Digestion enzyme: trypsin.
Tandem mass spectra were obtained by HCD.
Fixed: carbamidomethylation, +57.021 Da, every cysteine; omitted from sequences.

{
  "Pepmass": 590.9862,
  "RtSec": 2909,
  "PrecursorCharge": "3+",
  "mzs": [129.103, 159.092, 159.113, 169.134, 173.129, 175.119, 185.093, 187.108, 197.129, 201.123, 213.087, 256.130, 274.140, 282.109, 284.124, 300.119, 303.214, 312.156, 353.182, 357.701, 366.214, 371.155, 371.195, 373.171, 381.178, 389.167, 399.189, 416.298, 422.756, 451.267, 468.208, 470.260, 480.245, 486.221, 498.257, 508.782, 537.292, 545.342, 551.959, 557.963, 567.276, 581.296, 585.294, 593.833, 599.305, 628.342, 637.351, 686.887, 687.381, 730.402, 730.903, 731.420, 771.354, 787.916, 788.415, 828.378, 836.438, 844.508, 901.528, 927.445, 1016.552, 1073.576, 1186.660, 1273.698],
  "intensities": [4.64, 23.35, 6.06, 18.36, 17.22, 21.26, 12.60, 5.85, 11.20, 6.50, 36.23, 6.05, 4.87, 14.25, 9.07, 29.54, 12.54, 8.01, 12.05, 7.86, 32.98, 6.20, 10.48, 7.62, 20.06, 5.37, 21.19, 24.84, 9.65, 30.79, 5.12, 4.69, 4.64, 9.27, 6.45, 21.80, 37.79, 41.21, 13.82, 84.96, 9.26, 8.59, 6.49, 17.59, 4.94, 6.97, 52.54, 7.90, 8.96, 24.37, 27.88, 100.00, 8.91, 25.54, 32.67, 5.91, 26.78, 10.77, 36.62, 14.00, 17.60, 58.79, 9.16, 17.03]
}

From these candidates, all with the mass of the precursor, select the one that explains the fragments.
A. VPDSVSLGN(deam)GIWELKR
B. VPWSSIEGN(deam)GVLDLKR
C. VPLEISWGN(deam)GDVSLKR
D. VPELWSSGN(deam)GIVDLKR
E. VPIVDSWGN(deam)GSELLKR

A, namely VPDSVSLGN(deam)GIWELKR. b and y ions matched: 28 for A, 6 for B, 6 for C, 6 for D and 6 for E.

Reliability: 99%
Identified fragments:
mz,ion
159.092,immonium W
159.113,internal SV-CO
169.134,a2
173.129,internal SL-CO
175.119,y1
185.093,internal PD-CO
187.108,internal SV
197.129,b2
201.123,internal SL
213.087,internal PD
256.130,internal SVS-H2O
274.140,internal SVS
282.109,internal PDS-H2O
300.119,internal PDS
303.214,y2
312.156,b3
357.701,y5-NH3^2
366.214,y5^2
371.195,a4
373.171,internal SLGN(deam)
381.178,b4-H2O
389.167,internal DSVS
399.189,b4
416.298,y3
422.756,y6^2
451.267,y7^2
470.260,a5
480.245,b5-H2O
486.221,internal PDSVS
498.257,b5
508.782,y8^2
537.292,y9^2
545.342,y4
557.963,y15^3
567.276,b6-H2O
585.294,b6
593.833,y10^2
599.305,internal PDSVSL
628.342,y11-H2O^2
637.351,y11^2
686.887,y12^2
730.402,y13^2
730.903,y13^2 isotope
731.420,y5
787.916,y14^2
788.415,y14^2 isotope
836.438,y15^2
844.508,y6
901.528,y7
927.445,b10
1016.552,y8
1073.576,y9
1186.660,y10
1273.698,y11